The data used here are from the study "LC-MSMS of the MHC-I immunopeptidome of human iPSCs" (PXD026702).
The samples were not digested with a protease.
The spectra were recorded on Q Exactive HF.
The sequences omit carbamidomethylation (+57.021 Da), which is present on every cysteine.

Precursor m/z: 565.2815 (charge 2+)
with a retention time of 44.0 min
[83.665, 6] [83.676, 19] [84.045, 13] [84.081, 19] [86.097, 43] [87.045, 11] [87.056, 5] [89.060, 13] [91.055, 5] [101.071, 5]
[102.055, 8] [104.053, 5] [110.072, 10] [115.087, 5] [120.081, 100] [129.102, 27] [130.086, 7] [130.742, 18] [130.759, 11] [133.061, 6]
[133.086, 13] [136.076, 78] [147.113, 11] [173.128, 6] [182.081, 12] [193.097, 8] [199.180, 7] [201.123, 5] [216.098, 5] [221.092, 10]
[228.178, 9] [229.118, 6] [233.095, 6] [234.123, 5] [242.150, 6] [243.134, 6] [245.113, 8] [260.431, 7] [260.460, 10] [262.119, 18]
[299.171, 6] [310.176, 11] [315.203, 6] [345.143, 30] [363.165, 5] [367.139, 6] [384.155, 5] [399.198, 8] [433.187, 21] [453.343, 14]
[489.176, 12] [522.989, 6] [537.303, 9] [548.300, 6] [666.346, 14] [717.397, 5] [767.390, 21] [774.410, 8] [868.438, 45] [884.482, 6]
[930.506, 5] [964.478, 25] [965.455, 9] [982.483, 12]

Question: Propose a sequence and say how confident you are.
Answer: FNTTENLYK
P(correct): 99%
Could also be: n/a

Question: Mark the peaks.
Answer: y1 at 147.113 | y2 at 310.176 | y4 at 537.303 | y5 at 666.346 | y6 at 767.390 | y7 at 868.438 | y8 at 982.483 | b2 at 262.119 | b3 at 363.165 | y1-18 at 129.102 | y1-17 at 130.086 | y8-18 at 964.478 | a2 at 234.123 | int. NT at 216.098 | E-18 immonium at 84.045 | K-17 immonium at 84.081 | L/I immonium at 86.097 | N immonium at 87.056 | E immonium at 102.055 | F immonium at 120.081 | Y immonium at 136.076

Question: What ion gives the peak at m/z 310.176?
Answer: Peak at m/z 310.176, assigned y2: the last 2 residues (YK), charge 1+.

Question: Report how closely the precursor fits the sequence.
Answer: The m/z should be 565.2798 in theory, so the error is +2.9 ppm.

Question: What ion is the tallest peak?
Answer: The ion F immonium gives the peak at m/z 120.081; it corresponds to the immonium ion of phenylalanine.